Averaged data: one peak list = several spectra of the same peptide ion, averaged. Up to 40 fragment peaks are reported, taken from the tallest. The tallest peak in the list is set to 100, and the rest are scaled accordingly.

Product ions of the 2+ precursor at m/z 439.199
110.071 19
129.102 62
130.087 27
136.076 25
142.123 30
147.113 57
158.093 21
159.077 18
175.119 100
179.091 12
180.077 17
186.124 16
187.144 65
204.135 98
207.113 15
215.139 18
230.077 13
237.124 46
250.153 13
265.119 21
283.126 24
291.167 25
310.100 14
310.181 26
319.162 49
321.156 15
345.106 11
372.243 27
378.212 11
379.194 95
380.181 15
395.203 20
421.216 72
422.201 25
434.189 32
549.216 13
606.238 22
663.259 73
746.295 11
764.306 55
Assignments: 204.135 -> y2; 663.259 -> y7; 187.144 -> a2; 129.102 -> y1-H2O; 147.113 -> y1; 764.306 -> y8; 319.162 -> y3; 434.189 -> y4; 130.087 -> y1-NH3; 606.238 -> y6; 215.139 -> b2; 186.124 -> y2-H2O; 230.077 -> internal-GGD; 549.216 -> y5; 746.295 -> y8-H2O; 345.106 -> internal-GGDN[+0.9840]
Peptide candidates:
* ITGGDN[+0.9840]DGK	near certain, 99%
Mods: deamidation on N6; Chemical formula: C34H56N10O17; Calculated mass: 876.3825 Da; Protein: Flagellin (fliC, P04949); Organism: Escherichia coli

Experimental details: Sample source (organism): Escherichia coli. Which fragmentation method? HCD.